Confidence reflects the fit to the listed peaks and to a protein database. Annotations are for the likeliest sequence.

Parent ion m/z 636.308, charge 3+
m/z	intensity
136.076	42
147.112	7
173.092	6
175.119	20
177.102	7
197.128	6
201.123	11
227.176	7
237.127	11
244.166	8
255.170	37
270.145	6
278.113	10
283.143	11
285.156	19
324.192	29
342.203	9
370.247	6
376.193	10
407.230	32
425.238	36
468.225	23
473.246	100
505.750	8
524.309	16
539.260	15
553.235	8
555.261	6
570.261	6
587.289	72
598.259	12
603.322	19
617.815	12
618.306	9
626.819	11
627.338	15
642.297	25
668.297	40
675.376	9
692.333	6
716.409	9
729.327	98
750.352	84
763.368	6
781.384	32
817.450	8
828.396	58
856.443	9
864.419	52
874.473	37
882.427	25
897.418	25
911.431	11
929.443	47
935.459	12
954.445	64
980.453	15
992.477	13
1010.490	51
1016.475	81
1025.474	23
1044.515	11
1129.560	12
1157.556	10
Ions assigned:
y1 +R 175.119
y3 +SN 376.193
y4 +P 473.246
y4²⁺ 237.127
y5 +N 587.289
y6 +Y 750.352
y7 +F 897.418
y8 +G 954.445
y9 +A 1025.474
b2 +TA 173.092
b5 +SHA 468.225
b6 +A 539.260
b7 +E 668.297
b8 +L 781.384
b9 +T 882.427
b11 +AG 1010.490
b11²⁺ 505.750
b12 +F 1157.556
y5-NH3 570.261
b8-H2O 763.368
b9-H2O 864.419
b10-H2O 935.459
b11-H2O 992.477
a12 1129.560
int YN 278.113
imm Y 136.076
Possible identities:
* TASHAAELTAGFYNPSNR: almost certain
Intensity explained: 50% | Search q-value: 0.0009 | Precursor neutral mass: 1905.902 Da | Order not fixed by the main ion series: T1-A2, S3-A5, S16-N17

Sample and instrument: The sample was obtained from Arabidopsis thaliana. The protease used was trypsin. The instrument in this experiment was Q Exactive HF. Note that fragments of known charge are reported as if singly charged.